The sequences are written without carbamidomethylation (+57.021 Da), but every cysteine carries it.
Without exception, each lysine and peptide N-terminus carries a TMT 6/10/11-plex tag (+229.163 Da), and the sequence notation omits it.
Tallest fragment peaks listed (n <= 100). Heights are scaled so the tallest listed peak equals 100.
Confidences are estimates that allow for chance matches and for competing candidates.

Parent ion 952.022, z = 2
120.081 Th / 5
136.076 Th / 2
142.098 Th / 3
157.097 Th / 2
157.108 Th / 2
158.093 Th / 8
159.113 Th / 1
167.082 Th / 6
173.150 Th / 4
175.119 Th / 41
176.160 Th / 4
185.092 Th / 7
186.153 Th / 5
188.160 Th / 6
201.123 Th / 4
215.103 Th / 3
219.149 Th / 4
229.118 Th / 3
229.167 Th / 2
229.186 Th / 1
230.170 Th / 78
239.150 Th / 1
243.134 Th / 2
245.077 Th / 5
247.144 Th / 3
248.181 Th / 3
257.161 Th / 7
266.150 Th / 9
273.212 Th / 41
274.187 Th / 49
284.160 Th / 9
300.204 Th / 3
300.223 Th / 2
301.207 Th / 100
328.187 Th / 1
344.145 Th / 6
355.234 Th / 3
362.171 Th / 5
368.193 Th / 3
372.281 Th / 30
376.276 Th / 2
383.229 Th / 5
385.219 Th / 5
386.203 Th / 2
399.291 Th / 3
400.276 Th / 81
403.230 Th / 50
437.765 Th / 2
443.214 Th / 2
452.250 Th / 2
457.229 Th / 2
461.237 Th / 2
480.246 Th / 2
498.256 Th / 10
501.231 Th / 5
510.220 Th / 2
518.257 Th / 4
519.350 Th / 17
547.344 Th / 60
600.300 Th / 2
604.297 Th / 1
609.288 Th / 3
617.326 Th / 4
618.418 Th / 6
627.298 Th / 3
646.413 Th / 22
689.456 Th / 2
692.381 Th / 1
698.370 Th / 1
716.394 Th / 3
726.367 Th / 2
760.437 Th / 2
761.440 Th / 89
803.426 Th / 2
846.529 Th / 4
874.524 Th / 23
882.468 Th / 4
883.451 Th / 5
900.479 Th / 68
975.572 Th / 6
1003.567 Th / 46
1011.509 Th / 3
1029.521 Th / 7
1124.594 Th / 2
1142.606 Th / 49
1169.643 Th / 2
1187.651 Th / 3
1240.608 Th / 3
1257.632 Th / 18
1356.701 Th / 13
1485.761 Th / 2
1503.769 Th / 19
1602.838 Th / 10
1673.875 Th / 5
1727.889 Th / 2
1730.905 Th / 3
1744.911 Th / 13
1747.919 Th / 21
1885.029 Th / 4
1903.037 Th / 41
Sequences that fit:
1. AVFVDLEPSVVDEVR - very high
Modified residues: only the fixed ones
Molecular formula: C83[13C]4H140N19[15N]O27
Intensity explained: 91%
Bonds covered: 14 of 14
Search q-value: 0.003
Observed mass: 1902.029 Da
Order not shown by the fragments: none
Peak annotations: b1 at 301.21 | b5 at 761.44 | b2 at 400.28 | intact tag at 230.17 | y8 at 900.48 | b3 at 547.34 | y3 at 403.23 | y10 at 1142.61 | y2 at 274.19 | b7 at 1003.57 | parent at 1903.04 | a1 at 273.21 | y1 at 175.12 | a2 at 372.28 | b6 at 874.52 | b4 at 646.41 | y13 at 1503.77 | y11 at 1257.63 | a3 at 519.35 | y12 at 1356.70 | PSVVD internal at 498.26 | y14 at 1602.84 | PSV-H2O internal at 266.15 | PSV internal at 284.16 | y1-NH3 at 158.09 | y9 at 1029.52 | PS internal at 185.09 | y2-NH3 at 257.16 | a4 at 618.42 | PS-H2O internal at 167.08 | a7 at 975.57 | VDE internal at 344.15 | PSVV internal at 383.23 | imm(F) at 120.08 | y4-NH3 at 501.23 | FVD internal at 362.17 | y8-NH3 at 883.45 | y3-H2O at 385.22 | DE internal at 245.08 | y4 at 518.26 | VF-CO internal at 219.15 | y8-H2O at 882.47 | y5 at 617.33 | a6 at 846.53 | DL-CO internal at 201.12 | y6 at 716.39 | VF internal at 247.14 | PSVVDE internal at 627.30 | y9-H2O at 1011.51 | VD internal at 215.10 | DL internal at 229.12 | y11-NH3 at 1240.61 | b9 at 1187.65 | y3-NH3 at 386.20 | b9-H2O at 1169.64 | VFVD internal at 461.24 | y7 at 803.43 | PS-CO internal at 157.10 | VDLE internal at 457.23 | LE internal at 243.13 | y10-H2O at 1124.59 | VVDE internal at 443.21 | y13-H2O at 1485.76 | y1-H2O at 157.11 | y5-NH3 at 600.30 | VDL internal at 328.19

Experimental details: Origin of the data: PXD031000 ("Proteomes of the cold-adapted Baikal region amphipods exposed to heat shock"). Sample conditions: organism: Eulimnogammarus verrucosus; material: whole body; mixed conditions: heat shock (24.6 °C, 24 h), control 6 °C before and after exposition, pooled reference. The protease here was trypsin. Mass spectrometer used: Q Exactive. Charge deconvolution was applied to those fragments whose charge was readable.